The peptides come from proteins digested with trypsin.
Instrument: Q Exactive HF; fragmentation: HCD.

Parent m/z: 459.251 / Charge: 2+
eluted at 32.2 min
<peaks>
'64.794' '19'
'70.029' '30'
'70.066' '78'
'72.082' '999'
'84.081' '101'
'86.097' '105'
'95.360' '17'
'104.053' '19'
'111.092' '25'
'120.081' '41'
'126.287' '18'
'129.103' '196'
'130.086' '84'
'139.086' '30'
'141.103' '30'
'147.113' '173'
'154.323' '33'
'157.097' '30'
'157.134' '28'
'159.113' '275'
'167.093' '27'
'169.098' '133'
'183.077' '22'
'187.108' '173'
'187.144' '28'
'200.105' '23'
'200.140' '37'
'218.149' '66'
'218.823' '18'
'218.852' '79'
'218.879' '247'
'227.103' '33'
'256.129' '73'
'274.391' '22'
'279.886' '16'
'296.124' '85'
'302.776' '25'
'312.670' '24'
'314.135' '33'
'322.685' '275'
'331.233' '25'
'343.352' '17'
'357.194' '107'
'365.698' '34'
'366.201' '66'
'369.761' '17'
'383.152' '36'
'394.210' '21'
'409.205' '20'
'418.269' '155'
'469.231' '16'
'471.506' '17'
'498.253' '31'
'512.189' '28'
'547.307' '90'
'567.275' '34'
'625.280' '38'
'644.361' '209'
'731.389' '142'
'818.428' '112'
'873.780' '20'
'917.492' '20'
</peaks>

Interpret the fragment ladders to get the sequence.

For precursor m/z 459.251 and charge 2+: neutral mass 916.487 Da.

Starting from water plus a proton (19.018), the y series reads from the C-terminus:
y1 147.113: +128.095 = K
y2 218.149: +71.036 = A
y3 331.233: +113.084 = L/I
y4 418.269: +87.036 = S
y5 547.307: +129.038 = E
y6 644.361: +97.054 = P
y7 731.389: +87.028 = S
y8 818.428: +87.039 = S
Last y ion to whole peptide (MH+): 99.07 = V

The matched sequence, VSSPESLAK, has a theoretical mass of 916.487 Da. These steps cannot tell L from I.

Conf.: 0.99
Peak annotations: y1 147.11; y2 218.15; y3 331.23; y4 418.27; y5 547.31; y6 644.36; y6++ 322.69; y7 731.39; y7++ 366.20; y8 818.43; b2 187.11; y1-H2O 129.10; y1-NH3 130.09; y2-H2O 200.14; y7-H2O++ 357.19; b2-H2O 169.10; b3-H2O 256.13; a2 159.11; prec 917.49; int. PE 227.10; int. SPE-H2O 296.12; int. SPE 314.14; int. PESLA 498.25; imm(P) 70.07; imm(V) 72.08; imm(K-NH3) 84.08; imm(L/I) 86.10